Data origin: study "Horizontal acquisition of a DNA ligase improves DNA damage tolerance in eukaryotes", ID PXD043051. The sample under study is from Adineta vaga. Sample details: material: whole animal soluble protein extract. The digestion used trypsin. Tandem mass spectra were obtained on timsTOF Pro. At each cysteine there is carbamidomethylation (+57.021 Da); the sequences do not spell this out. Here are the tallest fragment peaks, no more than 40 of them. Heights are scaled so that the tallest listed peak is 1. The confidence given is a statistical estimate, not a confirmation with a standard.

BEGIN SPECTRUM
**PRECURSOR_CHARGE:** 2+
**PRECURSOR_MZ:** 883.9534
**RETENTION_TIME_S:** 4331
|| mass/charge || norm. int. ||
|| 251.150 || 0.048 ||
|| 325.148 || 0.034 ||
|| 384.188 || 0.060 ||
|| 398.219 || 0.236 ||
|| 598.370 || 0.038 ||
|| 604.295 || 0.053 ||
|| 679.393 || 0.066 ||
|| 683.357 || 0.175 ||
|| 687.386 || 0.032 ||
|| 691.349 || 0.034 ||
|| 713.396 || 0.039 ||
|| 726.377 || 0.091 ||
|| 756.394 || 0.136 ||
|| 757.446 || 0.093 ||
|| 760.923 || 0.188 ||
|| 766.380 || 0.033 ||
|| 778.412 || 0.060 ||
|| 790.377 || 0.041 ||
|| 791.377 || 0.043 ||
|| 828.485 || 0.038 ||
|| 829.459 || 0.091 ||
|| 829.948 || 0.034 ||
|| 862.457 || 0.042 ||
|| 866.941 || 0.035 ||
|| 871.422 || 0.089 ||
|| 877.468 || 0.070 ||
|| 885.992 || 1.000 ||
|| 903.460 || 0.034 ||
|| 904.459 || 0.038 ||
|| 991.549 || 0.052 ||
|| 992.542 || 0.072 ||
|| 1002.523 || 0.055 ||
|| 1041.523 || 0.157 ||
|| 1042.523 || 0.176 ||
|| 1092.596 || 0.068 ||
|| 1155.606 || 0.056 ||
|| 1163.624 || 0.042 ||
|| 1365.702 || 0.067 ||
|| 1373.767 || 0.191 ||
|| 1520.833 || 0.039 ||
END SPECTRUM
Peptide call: NLSSPNIGIDPTTFYK [90%]
Error: +2.0 ppm
Share of listed intensity explained: 25%
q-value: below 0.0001
Precursor neutral mass: 1765.892 Da
What each peak is: {"1042.523": "y9 13C", "683.357": "y12^2+", "1041.523": "y9", "756.394": "y6", "726.377": "b7", "871.422": "y7", "1365.702": "y12", "384.188": "b4-18", "766.380": "b8-17"}